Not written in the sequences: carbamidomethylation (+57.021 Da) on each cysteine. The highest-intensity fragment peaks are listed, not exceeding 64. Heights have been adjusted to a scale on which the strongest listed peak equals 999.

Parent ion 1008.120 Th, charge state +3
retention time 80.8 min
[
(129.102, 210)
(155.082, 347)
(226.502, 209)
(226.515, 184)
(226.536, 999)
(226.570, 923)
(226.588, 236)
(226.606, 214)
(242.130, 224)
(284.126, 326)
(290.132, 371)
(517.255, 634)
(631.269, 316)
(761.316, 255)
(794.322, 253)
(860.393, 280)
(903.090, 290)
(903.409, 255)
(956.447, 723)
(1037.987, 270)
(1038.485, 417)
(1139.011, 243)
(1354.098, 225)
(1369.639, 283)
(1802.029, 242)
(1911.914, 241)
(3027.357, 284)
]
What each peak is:
517.255: y4
761.316: y6 +ED
860.393: y7 +V
1369.639: y11
1911.914: y17
956.447: y17^2
1037.987: y18^2 +Y
290.132: a2
284.126: int. PGE
631.269: int. PGEFEA
1038.485: y18^2 isotope
Peptide: WMPGEFEAYPSTTGVYSMKVEDMPNR
Confidence: 0.60
Neutral mass: 3021.338 Da

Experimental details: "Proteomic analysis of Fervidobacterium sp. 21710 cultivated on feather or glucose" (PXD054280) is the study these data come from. Recorded for this sample: organism: Fervidobacterium sp; strain: DSM 21710; genome: CP126500. enzyme=trypsin. Data were collected on Orbitrap Exploris 480.